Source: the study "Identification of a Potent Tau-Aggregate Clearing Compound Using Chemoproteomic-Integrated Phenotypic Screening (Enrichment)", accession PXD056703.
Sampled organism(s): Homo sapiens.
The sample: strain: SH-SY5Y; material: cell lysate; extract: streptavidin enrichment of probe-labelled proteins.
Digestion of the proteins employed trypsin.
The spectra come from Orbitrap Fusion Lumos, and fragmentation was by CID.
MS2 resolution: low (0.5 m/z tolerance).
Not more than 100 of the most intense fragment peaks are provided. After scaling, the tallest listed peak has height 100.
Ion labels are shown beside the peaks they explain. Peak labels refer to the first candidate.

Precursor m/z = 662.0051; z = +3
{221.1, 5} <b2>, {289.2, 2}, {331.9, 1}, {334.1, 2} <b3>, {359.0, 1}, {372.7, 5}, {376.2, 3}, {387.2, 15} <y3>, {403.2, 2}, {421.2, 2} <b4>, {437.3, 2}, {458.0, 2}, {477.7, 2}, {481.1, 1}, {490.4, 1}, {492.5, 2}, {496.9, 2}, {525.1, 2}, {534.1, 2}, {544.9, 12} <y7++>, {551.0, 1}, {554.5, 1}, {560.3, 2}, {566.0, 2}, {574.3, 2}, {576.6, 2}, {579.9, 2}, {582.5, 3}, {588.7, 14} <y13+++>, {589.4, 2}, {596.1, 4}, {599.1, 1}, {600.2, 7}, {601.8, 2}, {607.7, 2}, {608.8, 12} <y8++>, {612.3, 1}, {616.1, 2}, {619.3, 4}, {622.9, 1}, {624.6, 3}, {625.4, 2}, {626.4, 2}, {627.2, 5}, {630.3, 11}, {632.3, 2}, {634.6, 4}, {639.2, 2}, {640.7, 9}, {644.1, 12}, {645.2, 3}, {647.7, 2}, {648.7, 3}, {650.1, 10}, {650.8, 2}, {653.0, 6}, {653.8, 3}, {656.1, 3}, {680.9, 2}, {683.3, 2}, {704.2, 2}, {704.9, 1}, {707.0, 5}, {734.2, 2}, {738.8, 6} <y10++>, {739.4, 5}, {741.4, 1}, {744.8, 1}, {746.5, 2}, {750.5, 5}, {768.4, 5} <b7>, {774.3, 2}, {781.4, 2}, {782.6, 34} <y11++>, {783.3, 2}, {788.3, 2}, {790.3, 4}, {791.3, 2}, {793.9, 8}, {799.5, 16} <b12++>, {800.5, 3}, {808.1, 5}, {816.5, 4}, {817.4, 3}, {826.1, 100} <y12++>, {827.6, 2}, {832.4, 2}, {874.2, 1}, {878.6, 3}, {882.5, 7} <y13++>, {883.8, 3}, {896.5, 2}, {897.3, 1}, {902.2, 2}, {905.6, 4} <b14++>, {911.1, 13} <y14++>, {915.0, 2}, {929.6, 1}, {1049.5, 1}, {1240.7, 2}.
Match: YGISSM(ox)IQSQEK(tmt)PDR
Match probability: 0.99
Alternative assignments: -
Mods: oxidation on M6 and a TMT 6/10/11-plex tag on K12
Theoretical neutral mass: 1982.9934 Da
Bond coverage: 9 of 14
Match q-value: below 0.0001
From protein: Aspartate--tRNA ligase, cytoplasmic (DARS1, P14868)
Species: Homo sapiens
Neutral mass: 1982.993 Da
Residues the ladder does not order: M6-I7, S9-K12, P13-D14